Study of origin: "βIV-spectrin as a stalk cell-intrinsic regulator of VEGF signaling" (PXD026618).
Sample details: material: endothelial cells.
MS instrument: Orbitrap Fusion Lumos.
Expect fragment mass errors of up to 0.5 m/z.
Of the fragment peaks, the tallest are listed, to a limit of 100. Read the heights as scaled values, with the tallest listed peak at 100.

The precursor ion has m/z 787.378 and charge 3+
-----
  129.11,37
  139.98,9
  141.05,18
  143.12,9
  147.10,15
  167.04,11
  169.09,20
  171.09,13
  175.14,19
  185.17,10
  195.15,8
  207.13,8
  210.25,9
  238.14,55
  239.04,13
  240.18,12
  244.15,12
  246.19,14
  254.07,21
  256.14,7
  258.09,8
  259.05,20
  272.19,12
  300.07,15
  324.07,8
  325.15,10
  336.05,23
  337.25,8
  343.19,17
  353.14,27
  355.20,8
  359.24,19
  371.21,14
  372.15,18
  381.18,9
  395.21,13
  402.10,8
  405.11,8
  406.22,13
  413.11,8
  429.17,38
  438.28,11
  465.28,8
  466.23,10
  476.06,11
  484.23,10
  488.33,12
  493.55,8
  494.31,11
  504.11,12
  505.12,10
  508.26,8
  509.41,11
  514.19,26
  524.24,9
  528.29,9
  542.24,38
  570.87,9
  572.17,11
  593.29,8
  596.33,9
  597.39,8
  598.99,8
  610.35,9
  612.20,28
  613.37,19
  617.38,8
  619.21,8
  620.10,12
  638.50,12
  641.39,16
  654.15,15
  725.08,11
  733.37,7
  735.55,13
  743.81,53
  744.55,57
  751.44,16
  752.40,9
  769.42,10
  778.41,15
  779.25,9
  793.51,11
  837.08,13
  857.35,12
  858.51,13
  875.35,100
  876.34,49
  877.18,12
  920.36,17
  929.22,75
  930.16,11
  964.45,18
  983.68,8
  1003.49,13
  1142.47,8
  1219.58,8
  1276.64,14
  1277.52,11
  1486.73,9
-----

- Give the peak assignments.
  175.14 y1 +R; 778.41 y7; 875.35 y8 +P; 1003.49 y9 +K; 1219.58 y11 +SE; 610.35 y11(2+); 1276.64 y12 +G; 1486.73 y14 +PL; 793.51 y15(2+) +V; 837.08 y16(2+) +S; 929.22 y18(2+) +PS; 964.45 y19(2+) +A; 169.09 b2 +AP; 336.05 b3 +S(+79.97); 504.11 b5 +PA; 272.19 y2-H2O; 238.14 b3-H3PO4; 406.22 b5-H3PO4; 141.05 a2; 743.81 y14(2+) or b15(2+); 779.25 y7 isotope; 876.34 y8 isotope; 1277.52 y12 isotope

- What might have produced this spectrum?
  {"APS(+79.97)PAPSSVPLGSEKPSSVSQDR": "probable", "APSPAPS(+79.97)SVPLGSEKPSSVSQDR": "outside chance"}
The site of the modification is ambiguous.

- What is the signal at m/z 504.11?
  m/z 504.11 is assigned as b5, that is, the first 5 residues (APSPA), charge 1+.

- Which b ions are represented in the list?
  b2, b3 and b5.

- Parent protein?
  Ankyrin repeat domain-containing protein 17 (Ankrd17, Q99NH0), residues 2399 to 2421.

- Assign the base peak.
  The ion y8 accounts for m/z 875.35: the last 8 residues (PSSVSQDR), charge 1+.